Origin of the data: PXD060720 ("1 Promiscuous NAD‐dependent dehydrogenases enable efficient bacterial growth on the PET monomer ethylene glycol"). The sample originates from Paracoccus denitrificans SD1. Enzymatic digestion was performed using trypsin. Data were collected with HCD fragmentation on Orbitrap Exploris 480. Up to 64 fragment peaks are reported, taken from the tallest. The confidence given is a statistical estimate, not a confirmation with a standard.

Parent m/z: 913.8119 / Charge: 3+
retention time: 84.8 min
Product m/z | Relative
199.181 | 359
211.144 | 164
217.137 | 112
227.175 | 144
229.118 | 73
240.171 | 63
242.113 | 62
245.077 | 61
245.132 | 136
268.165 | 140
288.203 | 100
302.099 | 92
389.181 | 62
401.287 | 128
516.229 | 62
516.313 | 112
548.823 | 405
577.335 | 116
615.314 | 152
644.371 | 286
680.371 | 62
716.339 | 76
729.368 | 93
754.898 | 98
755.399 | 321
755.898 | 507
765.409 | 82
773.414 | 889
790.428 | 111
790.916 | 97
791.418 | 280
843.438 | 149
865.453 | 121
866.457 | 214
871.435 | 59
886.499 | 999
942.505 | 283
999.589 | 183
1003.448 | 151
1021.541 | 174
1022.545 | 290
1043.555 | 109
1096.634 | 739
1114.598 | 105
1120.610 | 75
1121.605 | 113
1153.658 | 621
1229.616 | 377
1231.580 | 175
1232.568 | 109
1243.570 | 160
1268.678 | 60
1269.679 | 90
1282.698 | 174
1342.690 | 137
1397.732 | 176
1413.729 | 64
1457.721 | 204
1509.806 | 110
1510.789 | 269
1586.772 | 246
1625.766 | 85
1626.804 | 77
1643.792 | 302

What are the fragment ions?
288.203 is y2, 401.287 is y3, 516.313 is y4, 644.371 is y5, 773.414 is y6, 886.499 is y7, 999.589 is y8, 1096.634 is y9, 548.823 is y9++, 1153.658 is y10, 577.335 is y10++, 1282.698 is y11, 1397.732 is y12, 227.175 is b2, 680.371 is b7, 843.438 is b8, 942.505 is b9, 1043.555 is b10, 1114.598 is b11, 1229.616 is b12, 615.314 is b12++, 1342.690 is b13, 1457.721 is b14, 729.368 is b14++, 1586.772 is b15, 1643.792 is b16, 755.399 is y6-H2O, 1625.766 is b16-H2O, 199.181 is a2, 211.144 is internal PI, 229.118 is internal DL, 245.077 is internal DE, 268.165 is internal GPI, 302.099 is internal DEG

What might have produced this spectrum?
LIGATSHYVTADLDEGPIIEQDIIR
Est. probability: 0.99
Not ruled out: none